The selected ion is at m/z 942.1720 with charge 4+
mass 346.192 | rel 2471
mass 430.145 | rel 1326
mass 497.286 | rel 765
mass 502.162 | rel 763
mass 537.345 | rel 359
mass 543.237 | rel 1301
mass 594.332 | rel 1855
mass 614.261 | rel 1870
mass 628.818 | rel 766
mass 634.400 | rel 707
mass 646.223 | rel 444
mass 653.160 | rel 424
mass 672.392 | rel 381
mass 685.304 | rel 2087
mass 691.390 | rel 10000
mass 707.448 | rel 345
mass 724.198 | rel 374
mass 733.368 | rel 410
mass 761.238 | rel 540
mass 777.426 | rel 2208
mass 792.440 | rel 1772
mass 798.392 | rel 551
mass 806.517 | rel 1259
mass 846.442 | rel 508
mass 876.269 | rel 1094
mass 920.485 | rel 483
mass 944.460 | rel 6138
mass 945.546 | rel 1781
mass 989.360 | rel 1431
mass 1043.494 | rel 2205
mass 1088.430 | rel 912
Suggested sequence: VVNPLIGLLGEYGGDSDY[Phospho]EEEEEEEQTPPPQPR - 0.25; VVNPLIGLLGEY[Phospho]GGDSDYEEEEEEEQTPPPQPR - 0.25; VVNPLIGLLGEYGGDS[Phospho]DYEEEEEEEQTPPPQPR - 0.10
The fragments leave the site open.
Measured neutral mass: 3764.659 Da
Identified fragments for the leading candidate: 497.286 (y4) | 594.332 (y5) | 691.390 (y6) | 346.192 (y6++) | 792.440 (y7) | 920.485 (y8) | 806.517 (b8)

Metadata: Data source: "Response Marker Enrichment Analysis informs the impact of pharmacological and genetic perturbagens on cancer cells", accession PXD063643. Material from Homo sapiens was analysed. Sample details: strain: P31/FUJ; material: acute myeloid leukaemia cell line cells; health: acute myeloid leukaemia; extract: phosphopeptide enrichment (TiO2). The digestion used trypsin. Run on Q Exactive.